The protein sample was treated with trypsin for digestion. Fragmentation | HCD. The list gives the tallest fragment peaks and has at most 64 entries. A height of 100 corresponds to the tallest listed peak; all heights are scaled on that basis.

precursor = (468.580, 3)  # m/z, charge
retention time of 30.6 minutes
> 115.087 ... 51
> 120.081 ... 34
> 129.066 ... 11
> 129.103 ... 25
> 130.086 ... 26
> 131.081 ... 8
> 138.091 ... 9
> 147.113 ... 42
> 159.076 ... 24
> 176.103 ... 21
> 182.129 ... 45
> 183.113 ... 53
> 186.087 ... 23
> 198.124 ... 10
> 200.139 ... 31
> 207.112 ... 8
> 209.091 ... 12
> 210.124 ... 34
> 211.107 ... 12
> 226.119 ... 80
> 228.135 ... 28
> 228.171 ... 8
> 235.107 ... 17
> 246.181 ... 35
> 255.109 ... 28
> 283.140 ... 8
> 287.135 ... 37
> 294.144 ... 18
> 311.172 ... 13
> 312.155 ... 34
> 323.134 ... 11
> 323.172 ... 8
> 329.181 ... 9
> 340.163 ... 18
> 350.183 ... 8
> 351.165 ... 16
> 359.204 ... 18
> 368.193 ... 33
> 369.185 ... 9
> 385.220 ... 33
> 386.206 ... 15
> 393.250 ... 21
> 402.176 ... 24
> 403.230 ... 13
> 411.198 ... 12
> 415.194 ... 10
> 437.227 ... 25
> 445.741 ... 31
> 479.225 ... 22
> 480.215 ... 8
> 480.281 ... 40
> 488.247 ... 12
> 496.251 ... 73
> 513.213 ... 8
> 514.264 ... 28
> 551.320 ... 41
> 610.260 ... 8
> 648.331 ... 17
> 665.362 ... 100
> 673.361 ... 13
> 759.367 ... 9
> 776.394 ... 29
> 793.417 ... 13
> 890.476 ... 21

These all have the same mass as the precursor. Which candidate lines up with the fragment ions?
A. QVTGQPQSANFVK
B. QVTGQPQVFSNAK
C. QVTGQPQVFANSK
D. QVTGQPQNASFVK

Best fit: D

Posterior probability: 0.99
Ion assignments: y1 (147.11) | y2 (246.18) | y3 (393.25) | y4 (480.28) | y5 (551.32) | y6 (665.36) | y7 (793.42) | y8 (890.48) | y8(2+) (445.74) | b2 (228.14) | b3 (329.18) | b4 (386.21) | b5 (514.26) | y1-H2O (129.10) | y1-NH3 (130.09) | y2-H2O (228.17) | y6-NH3 (648.33) | y7-NH3 (776.39) | y8-NH3(2+) (437.23) | b2-H2O (210.12) | b2-NH3 (211.11) | b3-H2O (311.17) | b3-NH3 (312.16) | b4-H2O (368.19) | b5-H2O (496.25) | a2 (200.14) | int TG-CO (131.08) | int TG (159.08) | int GQ (186.09) | int QP-CO (198.12) | int SF-CO (207.11) | int QP (226.12) | int SF (235.11) | int GQP (283.14) | int TGQ (287.14) | int PQN (340.16) | int GQPQ (411.20) | F immonium (120.08)